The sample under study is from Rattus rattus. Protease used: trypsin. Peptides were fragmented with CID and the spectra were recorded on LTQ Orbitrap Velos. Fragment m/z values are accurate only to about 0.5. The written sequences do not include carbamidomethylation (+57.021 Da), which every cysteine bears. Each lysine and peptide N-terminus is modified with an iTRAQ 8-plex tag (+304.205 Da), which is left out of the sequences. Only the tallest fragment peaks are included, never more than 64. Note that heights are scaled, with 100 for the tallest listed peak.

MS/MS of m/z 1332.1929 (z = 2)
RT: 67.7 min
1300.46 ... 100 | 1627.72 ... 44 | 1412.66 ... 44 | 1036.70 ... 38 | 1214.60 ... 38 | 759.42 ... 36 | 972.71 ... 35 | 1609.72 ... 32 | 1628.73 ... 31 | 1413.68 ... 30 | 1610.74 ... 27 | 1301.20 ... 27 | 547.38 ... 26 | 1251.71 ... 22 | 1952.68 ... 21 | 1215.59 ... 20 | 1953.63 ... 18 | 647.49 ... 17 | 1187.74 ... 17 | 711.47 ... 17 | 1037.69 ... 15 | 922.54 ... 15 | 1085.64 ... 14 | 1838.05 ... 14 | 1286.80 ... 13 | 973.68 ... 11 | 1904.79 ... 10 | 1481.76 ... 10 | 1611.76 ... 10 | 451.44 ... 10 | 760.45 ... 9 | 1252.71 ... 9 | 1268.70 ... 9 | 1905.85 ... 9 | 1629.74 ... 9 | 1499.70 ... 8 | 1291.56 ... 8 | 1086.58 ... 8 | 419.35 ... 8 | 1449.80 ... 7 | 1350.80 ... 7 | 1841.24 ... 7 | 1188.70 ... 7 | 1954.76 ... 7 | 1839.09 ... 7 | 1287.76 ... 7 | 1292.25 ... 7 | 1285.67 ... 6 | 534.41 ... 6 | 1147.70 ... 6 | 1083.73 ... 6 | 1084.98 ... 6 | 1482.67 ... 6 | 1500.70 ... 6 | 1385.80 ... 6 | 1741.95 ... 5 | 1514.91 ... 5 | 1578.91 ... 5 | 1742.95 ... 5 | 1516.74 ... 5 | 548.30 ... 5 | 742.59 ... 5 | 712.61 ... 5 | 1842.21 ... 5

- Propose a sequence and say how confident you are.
  NQPDYYEVVSQPIDLM[Oxidation]K (prob. 99%)

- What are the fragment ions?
  419.35 = b1+, 451.44 = y1+, 547.38 = b2+, 548.30 = b2+ isotope, 711.47 = y3+, 712.61 = y3+ isotope, 742.59 = b4-NH3+, 759.42 = b4+, 760.45 = b4+ isotope, 922.54 = b5+, 1036.70 = y6+, 1037.69 = y6+ isotope, 1085.64 = b6+, 1086.58 = b6+ isotope, 1147.70 = y7-NH3+, 1214.60 = b7+, 1215.59 = b7+ isotope, 1251.71 = y8+, 1252.71 = y8+ isotope, 1285.67 = a8+, 1350.80 = y9+, 1412.66 = b9+, 1413.68 = b9+ isotope, 1449.80 = y10+, 1481.76 = b10-H2O+, 1499.70 = b10+, 1500.70 = b10+ isotope, 1578.91 = y11+, 1609.72 = b11-H2O+, 1610.74 = b11-H2O+ isotope, 1627.72 = b11+, 1628.73 = b11+ isotope, 1741.95 = y12+, 1742.95 = y12+ isotope, 1838.05 = b13+, 1839.09 = b13+ isotope, 1904.79 = y13+, 1905.85 = y13+ isotope

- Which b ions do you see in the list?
  b1, b2, b4, b5, b6, b7, b9, b10, b11 and b13.